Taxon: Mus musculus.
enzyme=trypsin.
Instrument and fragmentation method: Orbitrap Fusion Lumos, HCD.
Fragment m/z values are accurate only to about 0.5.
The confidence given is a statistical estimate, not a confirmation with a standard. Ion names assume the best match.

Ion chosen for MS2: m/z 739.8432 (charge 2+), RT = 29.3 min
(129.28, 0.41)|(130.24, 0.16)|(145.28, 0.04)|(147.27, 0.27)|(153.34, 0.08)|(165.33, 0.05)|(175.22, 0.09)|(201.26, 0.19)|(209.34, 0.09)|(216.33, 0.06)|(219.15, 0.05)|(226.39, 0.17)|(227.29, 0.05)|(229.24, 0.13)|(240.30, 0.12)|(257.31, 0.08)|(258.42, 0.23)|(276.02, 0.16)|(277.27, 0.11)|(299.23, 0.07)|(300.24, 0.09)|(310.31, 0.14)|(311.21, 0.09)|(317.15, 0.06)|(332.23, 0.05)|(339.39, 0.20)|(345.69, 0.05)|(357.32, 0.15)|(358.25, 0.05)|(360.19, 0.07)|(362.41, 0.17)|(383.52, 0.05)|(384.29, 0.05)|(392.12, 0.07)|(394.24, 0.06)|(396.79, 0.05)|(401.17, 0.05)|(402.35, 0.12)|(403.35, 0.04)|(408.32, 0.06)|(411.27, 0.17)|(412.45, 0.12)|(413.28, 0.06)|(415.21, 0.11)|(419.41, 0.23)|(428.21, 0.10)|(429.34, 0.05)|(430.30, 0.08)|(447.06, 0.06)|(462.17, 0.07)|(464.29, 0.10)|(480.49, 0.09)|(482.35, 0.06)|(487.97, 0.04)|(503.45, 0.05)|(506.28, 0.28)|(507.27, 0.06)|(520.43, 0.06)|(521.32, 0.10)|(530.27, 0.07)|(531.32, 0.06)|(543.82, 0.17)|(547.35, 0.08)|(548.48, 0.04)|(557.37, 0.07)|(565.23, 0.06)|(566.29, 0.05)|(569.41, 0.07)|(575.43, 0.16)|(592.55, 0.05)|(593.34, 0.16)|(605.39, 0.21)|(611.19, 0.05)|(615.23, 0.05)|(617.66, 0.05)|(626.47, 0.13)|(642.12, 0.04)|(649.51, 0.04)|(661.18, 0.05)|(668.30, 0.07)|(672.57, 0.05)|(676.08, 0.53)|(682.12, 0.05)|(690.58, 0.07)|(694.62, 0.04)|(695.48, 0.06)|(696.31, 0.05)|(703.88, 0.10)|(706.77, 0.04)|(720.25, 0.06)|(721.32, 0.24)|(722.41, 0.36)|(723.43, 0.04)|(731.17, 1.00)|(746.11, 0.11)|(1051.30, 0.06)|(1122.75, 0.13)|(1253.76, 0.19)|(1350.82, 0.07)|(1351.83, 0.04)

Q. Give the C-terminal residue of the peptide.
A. Lysine, K.

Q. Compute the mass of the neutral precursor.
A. M = (m/z − 1.00728) × 2 = 1477.672 Da.

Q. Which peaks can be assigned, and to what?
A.
147.27 → y1 +K
362.41 → y3 +SQ
419.41 → y4 +G
506.28 → y5 +S
605.39 → y6 +V
1122.75 → y11
1253.76 → y12 +M
1350.82 → y13 +P
676.08 → y13(2+)
226.39 → b2 +KP
357.32 → b3 +M
428.21 → b4 +A
672.57 → b6 +DE
129.28 → y1-H2O
257.31 → y2-H2O
402.35 → y4-NH3
209.34 → b2-NH3
339.39 → b3-H2O
411.27 → b4-NH3
731.17 → precursor-H2O(2+)
403.35 → y4-NH3 13C
507.27 → y5 13C
1351.83 → y13 13C

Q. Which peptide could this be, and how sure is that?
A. KPMADESDVSGSQK
How sure: almost certain, 99%
Not ruled out: none found

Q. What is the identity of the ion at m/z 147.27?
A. What appears at m/z 147.27 is y1, namely the last residue (K), charge 1+.